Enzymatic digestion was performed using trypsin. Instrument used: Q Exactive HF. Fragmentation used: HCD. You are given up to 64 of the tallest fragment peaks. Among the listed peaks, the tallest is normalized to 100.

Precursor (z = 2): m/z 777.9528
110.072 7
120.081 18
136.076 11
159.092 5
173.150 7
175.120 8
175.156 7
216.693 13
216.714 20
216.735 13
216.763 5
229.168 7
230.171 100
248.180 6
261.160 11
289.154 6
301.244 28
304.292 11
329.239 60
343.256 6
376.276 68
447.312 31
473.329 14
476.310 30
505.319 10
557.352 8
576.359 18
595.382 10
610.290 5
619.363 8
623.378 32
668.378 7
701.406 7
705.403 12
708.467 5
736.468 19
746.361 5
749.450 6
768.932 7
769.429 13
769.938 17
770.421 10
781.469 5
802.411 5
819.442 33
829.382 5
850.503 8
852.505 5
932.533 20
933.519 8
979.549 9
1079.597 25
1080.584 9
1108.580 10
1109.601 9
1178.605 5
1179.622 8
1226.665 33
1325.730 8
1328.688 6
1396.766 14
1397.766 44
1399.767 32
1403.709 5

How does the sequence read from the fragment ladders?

Charge 2+ and m/z 777.9528 put the neutral mass of the precursor at 1553.891 Da.

For the y series, read from the C-terminus and start from water plus a proton (19.018):
y1 376.276: +357.258 = K(+229.16)
y2 447.312: +71.036 = A
y3 576.359: +129.047 = E
y4 705.403: +129.044 = E
y5 819.442: +114.039 = N
y6 932.533: +113.091 = L/I
y7 1079.597: +147.064 = F
y8 1226.665: +147.068 = F
Delta mass, final y ion to intact peptide (MH+): 328.23 = V with the terminal +229.16

Beginning at a proton (1.007), read the b ions from the N-terminus:
b1 329.239: +328.232 = V with the terminal +229.16
b2 476.310: +147.071 = F
b3 623.378: +147.068 = F
b4 736.468: +113.090 = L/I
b5 850.503: +114.035 = N
b6 979.549: +129.046 = E
b7 1108.580: +129.031 = E
b8 1179.622: +71.042 = A
Last b ion to MH+ minus water: 357.27 = K(+229.16)

Calculated mass 1553.886 Da; matched peptide (tmt)-VFFINEEAK(tmt). The ladders do not distinguish L from I.

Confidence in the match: 99%
Peak annotations:
- 120.081: F immonium
- 230.171: tag ion
- 261.160: int(FI)
- 301.244: a1
- 329.239: b1
- 376.276: y1
- 447.312: y2
- 476.310: b2
- 576.359: y3
- 595.382: a3
- 623.378: b3
- 705.403: y4
- 708.467: a4
- 736.468: b4
- 769.429: parent-NH3^2
- 802.411: y5-NH3
- 819.442: y5
- 850.503: b5
- 932.533: y6
- 979.549: b6
- 1079.597: y7
- 1108.580: b7
- 1179.622: b8
- 1226.665: y8